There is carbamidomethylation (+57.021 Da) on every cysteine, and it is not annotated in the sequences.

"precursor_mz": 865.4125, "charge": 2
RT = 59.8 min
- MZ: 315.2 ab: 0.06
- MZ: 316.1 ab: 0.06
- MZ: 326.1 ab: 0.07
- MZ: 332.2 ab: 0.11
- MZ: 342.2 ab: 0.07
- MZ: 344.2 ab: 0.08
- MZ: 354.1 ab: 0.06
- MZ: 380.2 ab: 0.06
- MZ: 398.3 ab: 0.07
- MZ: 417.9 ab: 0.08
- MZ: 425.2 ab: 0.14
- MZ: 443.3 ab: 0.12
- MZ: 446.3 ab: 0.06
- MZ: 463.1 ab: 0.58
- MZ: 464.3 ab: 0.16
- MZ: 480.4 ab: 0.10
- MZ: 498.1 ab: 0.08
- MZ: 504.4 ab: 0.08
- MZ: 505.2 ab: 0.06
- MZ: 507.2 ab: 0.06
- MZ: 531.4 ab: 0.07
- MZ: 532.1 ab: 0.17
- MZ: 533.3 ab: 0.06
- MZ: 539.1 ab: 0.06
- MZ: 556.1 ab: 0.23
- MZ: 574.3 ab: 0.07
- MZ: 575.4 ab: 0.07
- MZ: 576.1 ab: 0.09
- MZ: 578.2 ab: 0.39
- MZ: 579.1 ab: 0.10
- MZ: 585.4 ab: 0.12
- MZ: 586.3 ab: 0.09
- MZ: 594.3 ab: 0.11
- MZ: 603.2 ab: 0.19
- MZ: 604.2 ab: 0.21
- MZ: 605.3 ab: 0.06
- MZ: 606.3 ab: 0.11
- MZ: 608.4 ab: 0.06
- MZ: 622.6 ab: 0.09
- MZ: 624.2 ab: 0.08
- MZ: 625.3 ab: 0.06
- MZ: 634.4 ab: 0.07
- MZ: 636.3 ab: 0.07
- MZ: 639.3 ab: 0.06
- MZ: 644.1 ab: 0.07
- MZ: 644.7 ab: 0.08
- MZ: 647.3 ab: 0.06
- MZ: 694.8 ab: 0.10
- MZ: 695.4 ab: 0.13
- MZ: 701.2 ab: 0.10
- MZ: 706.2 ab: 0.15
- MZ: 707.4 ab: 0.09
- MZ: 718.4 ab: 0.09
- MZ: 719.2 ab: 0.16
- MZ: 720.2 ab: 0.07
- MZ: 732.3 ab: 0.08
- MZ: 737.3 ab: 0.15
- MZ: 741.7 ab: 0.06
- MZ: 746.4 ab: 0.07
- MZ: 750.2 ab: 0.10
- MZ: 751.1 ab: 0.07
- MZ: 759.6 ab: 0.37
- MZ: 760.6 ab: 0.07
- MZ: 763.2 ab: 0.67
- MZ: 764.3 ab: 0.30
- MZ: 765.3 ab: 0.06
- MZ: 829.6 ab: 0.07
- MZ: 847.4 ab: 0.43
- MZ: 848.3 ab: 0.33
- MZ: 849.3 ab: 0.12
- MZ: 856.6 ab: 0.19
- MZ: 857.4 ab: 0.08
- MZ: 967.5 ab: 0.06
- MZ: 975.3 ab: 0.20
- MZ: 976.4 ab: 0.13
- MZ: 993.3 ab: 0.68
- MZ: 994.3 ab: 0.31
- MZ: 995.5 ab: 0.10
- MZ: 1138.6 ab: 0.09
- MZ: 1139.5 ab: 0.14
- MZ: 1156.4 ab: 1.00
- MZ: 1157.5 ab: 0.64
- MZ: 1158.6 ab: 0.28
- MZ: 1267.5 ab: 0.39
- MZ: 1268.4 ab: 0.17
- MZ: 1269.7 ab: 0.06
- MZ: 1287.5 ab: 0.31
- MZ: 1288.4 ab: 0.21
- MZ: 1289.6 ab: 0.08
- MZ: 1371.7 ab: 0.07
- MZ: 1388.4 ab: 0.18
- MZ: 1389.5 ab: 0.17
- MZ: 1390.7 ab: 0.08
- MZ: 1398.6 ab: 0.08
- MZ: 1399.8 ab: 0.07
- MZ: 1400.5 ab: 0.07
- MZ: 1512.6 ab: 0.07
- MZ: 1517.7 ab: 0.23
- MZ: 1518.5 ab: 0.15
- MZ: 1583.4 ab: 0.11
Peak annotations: y4 (463.1), y5 +D (578.2), y6 +K (706.2), y7 +G (763.2), y9 +ET (993.3), y10 +Y (1156.4), y11 +M (1287.5), y11 2+ (644.1), y12 +T (1388.4), y12 2+ (694.8), y13 2+ +E (759.6), b3 +VIE (342.2), b5 +TM (574.3), b6 +Y (737.3), b11 (1267.5), b12 +M (1398.6), b13 +N (1512.6), y3-NH3 (315.2), y9-H2O (975.3), b4-H2O (425.2), b6-H2O (719.2), precursor-H2O 2+ (856.6), y4 isotope (464.3), y5 isotope (579.1), y7 isotope (764.3), y9 isotope (994.3), y10 isotope (1157.5), b11 isotope (1268.4), y11 isotope (1288.4), y12 isotope (1389.5), b12 isotope (1399.8)
Candidates, best first:
* VIETMYETGKDMNAK (99%)
Calculated mass: 1728.8063 Da
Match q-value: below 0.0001
Stretches of unproven order: V1-I2, E7-T8, A14-K15

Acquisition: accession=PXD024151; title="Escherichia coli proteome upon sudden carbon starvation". Sampled organism(s): Escherichia coli. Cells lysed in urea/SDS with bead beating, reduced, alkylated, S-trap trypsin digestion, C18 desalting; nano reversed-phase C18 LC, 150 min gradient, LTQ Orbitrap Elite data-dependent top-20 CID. Protease used: trypsin. Which instrument and fragmentation? LTQ Orbitrap Elite and CID. Fragments were measured at unit resolution, so match them within 0.5 m/z.